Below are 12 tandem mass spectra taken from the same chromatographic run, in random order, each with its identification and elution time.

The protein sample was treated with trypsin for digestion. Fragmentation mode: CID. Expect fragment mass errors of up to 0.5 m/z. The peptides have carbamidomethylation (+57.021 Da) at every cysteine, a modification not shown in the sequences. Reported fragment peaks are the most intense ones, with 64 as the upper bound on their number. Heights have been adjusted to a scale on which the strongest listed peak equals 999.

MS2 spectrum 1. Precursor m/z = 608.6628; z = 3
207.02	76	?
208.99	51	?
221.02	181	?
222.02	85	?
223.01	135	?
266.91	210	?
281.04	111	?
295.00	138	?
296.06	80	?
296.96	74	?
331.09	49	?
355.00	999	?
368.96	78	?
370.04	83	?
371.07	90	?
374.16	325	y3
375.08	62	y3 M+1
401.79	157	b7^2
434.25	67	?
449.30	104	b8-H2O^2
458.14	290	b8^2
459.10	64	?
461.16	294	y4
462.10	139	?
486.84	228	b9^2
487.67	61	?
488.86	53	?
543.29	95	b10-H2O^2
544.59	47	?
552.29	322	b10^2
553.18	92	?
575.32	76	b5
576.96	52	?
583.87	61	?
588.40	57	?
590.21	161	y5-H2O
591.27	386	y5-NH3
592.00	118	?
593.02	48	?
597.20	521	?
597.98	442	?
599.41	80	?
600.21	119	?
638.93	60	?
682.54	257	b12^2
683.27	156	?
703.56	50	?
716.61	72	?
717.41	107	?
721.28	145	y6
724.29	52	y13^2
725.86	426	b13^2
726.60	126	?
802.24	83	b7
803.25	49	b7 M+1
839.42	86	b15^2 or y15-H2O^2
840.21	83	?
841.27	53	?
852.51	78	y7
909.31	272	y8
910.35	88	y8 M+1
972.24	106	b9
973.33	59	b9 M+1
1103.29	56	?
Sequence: QFTPTQVLGMLFSNLK (0.99)
RT: 97.8 min

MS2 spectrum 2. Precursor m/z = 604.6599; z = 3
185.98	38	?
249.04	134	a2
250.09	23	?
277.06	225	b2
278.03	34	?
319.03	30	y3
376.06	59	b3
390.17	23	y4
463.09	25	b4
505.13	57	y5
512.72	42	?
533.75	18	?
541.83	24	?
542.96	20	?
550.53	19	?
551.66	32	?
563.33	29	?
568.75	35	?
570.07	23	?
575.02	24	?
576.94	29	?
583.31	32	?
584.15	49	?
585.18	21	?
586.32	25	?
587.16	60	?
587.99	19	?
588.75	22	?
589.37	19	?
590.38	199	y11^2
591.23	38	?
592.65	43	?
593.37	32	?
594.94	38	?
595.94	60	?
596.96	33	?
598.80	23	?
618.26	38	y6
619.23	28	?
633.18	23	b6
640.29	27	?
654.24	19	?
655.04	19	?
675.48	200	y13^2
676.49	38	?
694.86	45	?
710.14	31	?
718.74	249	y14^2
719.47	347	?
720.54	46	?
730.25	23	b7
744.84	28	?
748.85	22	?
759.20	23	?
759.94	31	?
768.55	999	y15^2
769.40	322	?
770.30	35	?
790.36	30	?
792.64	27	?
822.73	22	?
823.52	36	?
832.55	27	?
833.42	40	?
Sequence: FEVSGIPHLTILDASGR (0.99)
RT: 67.4 min

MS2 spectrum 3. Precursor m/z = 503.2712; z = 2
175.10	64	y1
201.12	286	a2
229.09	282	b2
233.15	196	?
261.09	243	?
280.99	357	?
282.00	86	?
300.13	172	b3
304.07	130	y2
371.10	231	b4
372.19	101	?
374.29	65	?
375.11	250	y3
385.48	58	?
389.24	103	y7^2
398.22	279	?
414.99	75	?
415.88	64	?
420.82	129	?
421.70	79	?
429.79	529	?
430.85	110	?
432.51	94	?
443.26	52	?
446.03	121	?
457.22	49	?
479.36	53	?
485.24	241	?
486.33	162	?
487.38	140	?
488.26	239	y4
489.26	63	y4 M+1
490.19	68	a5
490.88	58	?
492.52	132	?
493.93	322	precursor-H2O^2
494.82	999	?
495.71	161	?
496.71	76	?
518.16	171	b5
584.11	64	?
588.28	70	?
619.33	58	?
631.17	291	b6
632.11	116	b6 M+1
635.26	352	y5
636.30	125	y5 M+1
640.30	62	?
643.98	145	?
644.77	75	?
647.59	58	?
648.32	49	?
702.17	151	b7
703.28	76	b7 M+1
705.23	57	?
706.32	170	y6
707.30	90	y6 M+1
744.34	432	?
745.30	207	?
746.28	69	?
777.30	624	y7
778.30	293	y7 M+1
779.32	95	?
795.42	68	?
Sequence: DIAAFLAER (0.99)
RT: 60.4 min

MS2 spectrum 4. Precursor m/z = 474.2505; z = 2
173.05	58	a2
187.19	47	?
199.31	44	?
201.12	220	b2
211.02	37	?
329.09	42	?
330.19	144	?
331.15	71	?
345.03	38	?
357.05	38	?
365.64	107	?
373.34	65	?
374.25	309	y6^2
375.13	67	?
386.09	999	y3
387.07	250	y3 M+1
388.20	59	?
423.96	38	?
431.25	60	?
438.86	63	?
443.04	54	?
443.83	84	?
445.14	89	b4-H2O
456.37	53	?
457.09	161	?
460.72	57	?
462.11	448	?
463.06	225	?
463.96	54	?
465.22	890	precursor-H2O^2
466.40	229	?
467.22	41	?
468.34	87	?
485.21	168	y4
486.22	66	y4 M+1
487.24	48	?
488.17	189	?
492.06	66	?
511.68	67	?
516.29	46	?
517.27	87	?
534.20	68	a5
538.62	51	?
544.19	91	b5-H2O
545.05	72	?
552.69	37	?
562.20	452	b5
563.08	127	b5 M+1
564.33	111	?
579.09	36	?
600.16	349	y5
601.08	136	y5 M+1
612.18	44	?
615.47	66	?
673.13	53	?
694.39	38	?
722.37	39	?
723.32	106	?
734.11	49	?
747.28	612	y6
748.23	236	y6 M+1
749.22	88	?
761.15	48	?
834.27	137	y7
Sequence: LSFDVPNR (0.98)
RT: 40.9 min

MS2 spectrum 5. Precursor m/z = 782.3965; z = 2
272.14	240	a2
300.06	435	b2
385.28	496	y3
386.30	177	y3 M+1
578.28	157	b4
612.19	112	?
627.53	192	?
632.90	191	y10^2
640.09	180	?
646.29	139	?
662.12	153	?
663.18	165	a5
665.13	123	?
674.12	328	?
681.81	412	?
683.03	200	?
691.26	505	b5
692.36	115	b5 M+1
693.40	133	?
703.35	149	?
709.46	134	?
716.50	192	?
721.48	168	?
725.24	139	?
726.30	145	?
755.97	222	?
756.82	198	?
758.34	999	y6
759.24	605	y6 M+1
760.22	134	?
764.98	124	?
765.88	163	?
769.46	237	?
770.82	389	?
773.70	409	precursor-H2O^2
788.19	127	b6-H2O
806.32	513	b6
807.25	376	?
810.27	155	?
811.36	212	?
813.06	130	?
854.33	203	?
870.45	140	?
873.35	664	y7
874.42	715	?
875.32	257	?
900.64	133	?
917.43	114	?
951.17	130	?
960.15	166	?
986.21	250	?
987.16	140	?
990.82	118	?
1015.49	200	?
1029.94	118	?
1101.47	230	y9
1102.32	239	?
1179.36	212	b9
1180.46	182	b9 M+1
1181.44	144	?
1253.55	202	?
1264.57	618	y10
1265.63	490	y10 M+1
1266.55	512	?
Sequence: WIYDLDPFEPLR (0.99)
RT: 84.5 min

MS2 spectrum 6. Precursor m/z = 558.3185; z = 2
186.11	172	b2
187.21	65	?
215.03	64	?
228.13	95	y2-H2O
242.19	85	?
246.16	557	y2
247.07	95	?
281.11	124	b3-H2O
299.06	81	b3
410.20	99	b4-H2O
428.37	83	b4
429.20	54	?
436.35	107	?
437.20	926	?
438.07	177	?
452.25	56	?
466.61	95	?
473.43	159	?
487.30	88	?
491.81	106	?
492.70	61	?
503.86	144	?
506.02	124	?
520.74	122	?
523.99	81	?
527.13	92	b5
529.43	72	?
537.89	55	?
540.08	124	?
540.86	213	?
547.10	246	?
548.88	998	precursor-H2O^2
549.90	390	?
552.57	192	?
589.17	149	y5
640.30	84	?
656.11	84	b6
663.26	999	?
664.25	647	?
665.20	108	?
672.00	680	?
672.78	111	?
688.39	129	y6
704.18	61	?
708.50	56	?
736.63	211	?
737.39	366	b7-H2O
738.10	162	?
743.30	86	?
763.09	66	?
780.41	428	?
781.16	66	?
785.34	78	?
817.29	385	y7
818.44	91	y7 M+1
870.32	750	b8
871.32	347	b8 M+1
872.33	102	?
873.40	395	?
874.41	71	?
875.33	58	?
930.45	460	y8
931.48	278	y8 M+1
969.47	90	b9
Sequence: GKLEVEVDVK (0.99)
RT: 30.1 min

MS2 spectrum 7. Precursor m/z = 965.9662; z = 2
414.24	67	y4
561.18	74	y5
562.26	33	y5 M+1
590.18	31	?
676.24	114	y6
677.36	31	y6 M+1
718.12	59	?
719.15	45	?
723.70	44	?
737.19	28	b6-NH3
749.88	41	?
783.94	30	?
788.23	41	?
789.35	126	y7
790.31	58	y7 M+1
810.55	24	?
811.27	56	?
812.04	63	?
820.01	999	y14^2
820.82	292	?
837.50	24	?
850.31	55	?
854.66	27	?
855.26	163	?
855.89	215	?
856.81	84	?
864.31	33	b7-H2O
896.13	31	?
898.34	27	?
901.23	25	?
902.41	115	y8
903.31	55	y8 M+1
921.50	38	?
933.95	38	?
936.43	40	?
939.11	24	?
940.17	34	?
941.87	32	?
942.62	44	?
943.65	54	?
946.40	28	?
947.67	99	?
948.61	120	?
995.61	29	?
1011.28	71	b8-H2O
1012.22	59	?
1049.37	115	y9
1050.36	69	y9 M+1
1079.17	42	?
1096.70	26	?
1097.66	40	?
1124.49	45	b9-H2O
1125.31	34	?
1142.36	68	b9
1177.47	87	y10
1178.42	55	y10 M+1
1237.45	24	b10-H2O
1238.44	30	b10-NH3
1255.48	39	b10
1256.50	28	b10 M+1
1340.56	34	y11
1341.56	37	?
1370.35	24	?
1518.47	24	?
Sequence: EYPNSYQFIIDM(ox)PGLK (0.99)
RT: 64.5 min

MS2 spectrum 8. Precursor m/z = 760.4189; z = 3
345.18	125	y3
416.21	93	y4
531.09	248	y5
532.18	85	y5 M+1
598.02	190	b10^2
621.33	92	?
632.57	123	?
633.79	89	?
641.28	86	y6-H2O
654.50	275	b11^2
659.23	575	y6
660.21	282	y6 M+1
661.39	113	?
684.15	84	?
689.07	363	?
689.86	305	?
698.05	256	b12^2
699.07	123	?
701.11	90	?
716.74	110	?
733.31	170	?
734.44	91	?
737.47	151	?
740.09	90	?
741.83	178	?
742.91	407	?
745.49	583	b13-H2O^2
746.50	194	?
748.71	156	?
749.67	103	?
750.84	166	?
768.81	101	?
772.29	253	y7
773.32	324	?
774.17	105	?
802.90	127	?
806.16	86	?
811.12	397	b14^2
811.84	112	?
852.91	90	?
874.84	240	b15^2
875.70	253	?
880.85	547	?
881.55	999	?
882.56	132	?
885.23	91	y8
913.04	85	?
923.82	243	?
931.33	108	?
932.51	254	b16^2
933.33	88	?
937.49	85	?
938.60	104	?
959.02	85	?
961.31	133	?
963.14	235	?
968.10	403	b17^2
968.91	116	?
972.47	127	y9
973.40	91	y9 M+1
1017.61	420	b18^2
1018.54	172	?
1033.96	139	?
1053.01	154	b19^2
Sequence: LLEPFTHDQLLSLLQDAVAR (0.99)
RT: 87.1 min

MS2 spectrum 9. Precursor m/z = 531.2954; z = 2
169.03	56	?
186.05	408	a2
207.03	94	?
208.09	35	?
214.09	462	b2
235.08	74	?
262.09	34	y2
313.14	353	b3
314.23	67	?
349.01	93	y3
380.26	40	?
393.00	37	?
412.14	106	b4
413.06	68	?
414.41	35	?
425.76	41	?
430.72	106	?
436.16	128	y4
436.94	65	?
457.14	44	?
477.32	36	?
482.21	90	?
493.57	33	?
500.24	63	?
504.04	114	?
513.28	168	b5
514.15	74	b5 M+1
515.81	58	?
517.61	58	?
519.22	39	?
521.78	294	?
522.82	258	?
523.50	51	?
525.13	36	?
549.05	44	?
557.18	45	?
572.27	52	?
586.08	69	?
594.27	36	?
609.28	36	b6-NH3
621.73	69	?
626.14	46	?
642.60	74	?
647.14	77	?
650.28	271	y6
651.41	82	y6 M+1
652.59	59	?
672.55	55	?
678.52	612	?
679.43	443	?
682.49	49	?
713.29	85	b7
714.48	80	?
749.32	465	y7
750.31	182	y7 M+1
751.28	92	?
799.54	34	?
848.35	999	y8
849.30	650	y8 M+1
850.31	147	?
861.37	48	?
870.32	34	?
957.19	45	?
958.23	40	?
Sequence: NVVVTISSDK (0.99)
RT: 30.1 min

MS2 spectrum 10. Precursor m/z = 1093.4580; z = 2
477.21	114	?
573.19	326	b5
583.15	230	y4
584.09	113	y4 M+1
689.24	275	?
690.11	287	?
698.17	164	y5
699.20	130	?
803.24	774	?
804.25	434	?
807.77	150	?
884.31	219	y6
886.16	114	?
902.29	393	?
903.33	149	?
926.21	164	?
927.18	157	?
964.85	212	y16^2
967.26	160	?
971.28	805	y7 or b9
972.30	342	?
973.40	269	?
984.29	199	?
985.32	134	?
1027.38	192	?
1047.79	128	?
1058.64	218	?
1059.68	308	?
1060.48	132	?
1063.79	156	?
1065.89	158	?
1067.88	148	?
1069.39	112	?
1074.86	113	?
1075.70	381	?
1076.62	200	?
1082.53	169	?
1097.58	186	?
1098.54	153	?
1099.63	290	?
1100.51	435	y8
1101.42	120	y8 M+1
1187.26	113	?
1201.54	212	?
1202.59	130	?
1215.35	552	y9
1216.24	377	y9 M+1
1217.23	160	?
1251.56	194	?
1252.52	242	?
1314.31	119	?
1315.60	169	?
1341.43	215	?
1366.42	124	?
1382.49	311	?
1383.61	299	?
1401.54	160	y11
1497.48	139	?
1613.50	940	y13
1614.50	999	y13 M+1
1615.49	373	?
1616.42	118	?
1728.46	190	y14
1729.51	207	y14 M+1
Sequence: AWEADPDSVDESWDNFFR (0.99)
RT: 81.7 min

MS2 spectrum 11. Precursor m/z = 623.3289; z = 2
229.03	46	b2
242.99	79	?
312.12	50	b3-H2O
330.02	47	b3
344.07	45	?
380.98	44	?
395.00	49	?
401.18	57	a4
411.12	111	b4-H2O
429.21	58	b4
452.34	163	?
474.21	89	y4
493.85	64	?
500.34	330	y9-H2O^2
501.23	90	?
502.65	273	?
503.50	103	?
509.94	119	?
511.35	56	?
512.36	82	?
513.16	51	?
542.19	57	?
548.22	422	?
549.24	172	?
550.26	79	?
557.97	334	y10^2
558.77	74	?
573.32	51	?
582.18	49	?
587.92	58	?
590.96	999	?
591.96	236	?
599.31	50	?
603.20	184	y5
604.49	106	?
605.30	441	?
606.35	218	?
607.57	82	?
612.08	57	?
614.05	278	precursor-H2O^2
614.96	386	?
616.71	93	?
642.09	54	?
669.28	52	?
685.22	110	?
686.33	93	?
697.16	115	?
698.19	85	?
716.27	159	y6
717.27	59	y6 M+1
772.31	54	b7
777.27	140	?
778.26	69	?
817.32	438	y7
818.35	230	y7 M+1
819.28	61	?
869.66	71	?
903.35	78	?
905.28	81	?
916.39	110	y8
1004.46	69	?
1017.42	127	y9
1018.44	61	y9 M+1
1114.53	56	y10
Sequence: MPTVTIEQAQK (0.99)
RT: 35.2 min

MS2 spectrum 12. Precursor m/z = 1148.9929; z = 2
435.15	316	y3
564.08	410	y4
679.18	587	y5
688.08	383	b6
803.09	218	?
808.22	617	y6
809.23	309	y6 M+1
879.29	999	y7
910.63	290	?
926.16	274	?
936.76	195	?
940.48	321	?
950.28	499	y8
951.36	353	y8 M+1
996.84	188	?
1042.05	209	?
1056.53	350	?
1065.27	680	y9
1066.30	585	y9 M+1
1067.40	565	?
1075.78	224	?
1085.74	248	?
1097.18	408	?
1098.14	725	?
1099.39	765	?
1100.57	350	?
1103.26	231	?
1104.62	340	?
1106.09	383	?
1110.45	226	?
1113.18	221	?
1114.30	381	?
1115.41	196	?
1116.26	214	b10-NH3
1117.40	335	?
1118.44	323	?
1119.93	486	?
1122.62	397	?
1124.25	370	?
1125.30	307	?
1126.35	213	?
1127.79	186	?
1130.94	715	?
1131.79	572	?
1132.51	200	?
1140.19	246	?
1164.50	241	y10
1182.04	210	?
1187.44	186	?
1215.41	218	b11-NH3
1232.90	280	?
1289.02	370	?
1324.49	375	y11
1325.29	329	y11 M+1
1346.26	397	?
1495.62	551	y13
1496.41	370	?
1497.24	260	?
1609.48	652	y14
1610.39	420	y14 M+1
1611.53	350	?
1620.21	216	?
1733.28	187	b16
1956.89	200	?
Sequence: GEICDINGNCVDAAEDELFR (0.99)
RT: 66.4 min